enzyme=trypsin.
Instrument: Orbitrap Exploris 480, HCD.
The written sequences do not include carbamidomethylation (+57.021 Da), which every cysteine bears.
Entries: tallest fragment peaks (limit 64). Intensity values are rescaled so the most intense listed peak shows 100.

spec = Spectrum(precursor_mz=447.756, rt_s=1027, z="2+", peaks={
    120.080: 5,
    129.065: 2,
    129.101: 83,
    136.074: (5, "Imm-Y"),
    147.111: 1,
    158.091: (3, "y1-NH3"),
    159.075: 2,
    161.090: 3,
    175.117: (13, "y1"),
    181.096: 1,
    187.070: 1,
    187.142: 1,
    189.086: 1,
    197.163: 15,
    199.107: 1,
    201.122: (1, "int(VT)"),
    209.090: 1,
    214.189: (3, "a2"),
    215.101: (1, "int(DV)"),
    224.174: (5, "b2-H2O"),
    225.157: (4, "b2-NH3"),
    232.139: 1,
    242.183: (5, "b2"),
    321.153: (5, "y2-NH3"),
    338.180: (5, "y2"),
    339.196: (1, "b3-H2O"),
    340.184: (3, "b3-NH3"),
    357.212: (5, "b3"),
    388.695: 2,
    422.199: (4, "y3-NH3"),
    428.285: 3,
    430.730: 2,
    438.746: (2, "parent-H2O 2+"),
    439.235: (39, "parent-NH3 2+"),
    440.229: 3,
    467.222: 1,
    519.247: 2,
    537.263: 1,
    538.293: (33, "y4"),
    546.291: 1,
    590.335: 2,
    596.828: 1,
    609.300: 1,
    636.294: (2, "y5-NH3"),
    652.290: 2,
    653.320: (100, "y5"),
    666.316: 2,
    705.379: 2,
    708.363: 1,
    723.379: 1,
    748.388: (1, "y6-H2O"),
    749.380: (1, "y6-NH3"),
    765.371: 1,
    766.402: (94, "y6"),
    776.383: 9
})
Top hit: KLDVTYR
Assignment confidence: high
Runners-up: none
Monoisotopic mass: 893.4971 Da
Share of listed intensity explained: 68%
Bond coverage: 5 of 6
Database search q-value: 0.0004
Neutral mass: 893.497 Da
Order not fixed by the main ion series: V4-T5